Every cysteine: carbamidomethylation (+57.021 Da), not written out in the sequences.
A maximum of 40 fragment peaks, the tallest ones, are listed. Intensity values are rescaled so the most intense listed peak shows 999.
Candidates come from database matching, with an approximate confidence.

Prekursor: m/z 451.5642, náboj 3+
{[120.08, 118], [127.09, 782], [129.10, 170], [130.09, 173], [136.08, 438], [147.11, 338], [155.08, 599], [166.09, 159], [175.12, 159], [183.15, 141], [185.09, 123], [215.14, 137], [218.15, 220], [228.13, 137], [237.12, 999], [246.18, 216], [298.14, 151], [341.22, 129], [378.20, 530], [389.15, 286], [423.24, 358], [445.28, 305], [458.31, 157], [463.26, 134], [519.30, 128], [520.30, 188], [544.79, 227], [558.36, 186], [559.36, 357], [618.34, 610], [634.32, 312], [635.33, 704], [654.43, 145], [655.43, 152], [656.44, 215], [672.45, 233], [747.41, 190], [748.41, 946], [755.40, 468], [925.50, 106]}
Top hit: TYYGIHCLAVR
Match confidence: secure, 99%
Modified residues: only the fixed ones
Elemental formula: C61H93N17O16S
Calculated mass: 1351.6707 Da
Share of listed intensity explained: 32%
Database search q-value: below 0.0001
Protein match: 26S proteasome regulatory subunit RPN7 (RPN7, Q06103)
Residues: 212-222
Organism: Saccharomyces cerevisiae
Precursor neutral mass: 1351.671 Da
Stretches of unproven order: T1-Y2, G4-I5, L8-V10
Ion assignments: 175.12 [y1], 458.31 [y4], 618.34 [y5], 755.40 [y6], 378.20 [y6(2+)], 925.50 [y8], 463.26 [y8(2+)], 544.79 [y9(2+)], 237.12 [a2], 136.08 [immonium Y]

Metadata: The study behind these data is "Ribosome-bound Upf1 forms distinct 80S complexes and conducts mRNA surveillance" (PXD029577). The sample was obtained from Saccharomyces cerevisiae. Conditions of this sample: method: Orbitrap Fusion Lumos, C-terminal FLAG tag dataset. The protease here was trypsin.